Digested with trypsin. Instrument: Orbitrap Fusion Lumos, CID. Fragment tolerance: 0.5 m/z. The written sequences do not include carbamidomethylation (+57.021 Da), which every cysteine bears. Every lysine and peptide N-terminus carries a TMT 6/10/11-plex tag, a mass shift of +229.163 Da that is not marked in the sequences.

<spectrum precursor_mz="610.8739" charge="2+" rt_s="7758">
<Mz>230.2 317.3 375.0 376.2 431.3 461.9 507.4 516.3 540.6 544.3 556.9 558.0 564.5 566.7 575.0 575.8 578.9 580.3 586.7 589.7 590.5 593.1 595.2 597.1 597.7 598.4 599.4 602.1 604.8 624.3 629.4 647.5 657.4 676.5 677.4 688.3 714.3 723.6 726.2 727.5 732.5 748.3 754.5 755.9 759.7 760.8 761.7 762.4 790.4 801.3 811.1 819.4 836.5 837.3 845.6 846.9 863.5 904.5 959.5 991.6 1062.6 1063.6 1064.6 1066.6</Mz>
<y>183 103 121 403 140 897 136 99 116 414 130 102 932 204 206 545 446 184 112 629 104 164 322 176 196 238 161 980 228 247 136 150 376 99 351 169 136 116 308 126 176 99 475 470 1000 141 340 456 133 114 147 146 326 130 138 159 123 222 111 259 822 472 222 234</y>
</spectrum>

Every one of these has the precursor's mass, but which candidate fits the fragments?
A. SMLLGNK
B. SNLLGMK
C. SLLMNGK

Choice B, SNLLGMK. b and y ions matched in the spectrum: 4 for A, 12 for B and 4 for C.

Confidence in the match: almost certain, 99%
Assignments: b1 = 317.3, y1 = 376.2, b2 = 431.3, y2 = 507.4, a3 = 516.3, b3 = 544.3, y3 = 564.5, prec-H2O^2 = 602.1, a4 = 629.4, b4 = 657.4, y4 = 677.4, b5 = 714.3, y5 = 790.4, b6 = 845.6, y6 = 904.5